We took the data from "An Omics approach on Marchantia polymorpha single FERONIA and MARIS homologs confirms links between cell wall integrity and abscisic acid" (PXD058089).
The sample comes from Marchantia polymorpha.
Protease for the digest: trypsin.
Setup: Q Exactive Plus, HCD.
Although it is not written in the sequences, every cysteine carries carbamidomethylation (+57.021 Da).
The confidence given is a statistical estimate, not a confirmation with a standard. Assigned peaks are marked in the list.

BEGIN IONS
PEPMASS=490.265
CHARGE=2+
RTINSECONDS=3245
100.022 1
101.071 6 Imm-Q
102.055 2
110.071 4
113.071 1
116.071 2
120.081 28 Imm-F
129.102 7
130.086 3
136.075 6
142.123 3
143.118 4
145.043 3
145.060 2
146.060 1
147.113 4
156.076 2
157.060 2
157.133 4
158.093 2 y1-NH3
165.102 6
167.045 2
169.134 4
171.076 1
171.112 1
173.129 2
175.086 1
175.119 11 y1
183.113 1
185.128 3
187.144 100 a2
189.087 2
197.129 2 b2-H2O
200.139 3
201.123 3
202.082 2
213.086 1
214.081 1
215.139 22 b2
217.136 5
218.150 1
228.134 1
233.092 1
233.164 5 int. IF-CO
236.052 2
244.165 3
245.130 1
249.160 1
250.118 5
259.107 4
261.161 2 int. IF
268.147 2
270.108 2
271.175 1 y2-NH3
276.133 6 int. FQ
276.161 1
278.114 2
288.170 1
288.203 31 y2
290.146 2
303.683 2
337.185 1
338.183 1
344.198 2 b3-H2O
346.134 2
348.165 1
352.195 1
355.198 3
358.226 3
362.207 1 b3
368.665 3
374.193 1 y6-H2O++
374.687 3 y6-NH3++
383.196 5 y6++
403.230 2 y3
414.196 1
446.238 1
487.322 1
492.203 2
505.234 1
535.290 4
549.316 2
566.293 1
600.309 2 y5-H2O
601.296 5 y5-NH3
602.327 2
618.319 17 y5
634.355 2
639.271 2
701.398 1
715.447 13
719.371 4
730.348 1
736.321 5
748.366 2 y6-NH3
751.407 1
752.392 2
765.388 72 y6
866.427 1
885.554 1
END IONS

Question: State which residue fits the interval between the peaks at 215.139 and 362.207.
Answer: Measured gap 147.068 versus residue mass 147.068: a match to phenylalanine (F).

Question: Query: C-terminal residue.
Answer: Arginine (R)

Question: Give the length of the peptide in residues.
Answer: The peptide is 8 residues long.

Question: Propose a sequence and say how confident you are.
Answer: TIFQSDLR - 0.98

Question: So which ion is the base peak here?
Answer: m/z 187.144 is identified as a2, representing the first 2 residues (TI), charge 1+, minus CO.

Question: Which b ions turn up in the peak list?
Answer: b2 and b3.